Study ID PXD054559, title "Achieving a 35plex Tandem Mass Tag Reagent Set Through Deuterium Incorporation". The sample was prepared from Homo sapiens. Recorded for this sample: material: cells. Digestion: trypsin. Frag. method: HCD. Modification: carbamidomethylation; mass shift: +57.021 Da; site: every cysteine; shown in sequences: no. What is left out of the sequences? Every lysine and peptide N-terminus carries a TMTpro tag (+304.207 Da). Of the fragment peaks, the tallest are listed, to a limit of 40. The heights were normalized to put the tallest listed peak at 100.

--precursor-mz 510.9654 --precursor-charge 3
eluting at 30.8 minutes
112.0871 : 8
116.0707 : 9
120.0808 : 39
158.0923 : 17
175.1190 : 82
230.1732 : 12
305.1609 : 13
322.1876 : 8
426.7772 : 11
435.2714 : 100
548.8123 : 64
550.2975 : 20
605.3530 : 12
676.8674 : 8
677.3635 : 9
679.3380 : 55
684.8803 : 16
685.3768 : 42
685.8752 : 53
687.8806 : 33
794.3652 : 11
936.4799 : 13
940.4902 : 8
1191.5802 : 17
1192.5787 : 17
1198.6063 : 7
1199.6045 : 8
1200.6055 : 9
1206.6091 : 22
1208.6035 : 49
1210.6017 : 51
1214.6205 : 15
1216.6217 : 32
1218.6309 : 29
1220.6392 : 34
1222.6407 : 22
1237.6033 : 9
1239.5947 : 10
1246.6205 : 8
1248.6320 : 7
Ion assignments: 435.27 = y3 | 175.12 = y1 | 548.81 = b4++ | 679.34 = y5 | 120.08 = imm(F) | 550.30 = y4 | 158.09 = y1-NH3 | 305.16 = y2-NH3 | 605.35 = b5++ | 426.78 = b2++ | 794.37 = y6 | 322.19 = y2 | 112.09 = imm(R-NH3)
Best candidate: KDEDLFR 0.99
PTMs: only the fixed ones | Formula: C56[13C]14H113N13[15N]4O20 | Calculated mass: 1529.8699 Da | Precursor mass error: +2.9 ppm | Share of listed intensity explained: 45% | Bond coverage: 6 of 6 | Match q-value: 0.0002 | Neutral mass: 1529.874 Da | Order not fixed by the main ion series: none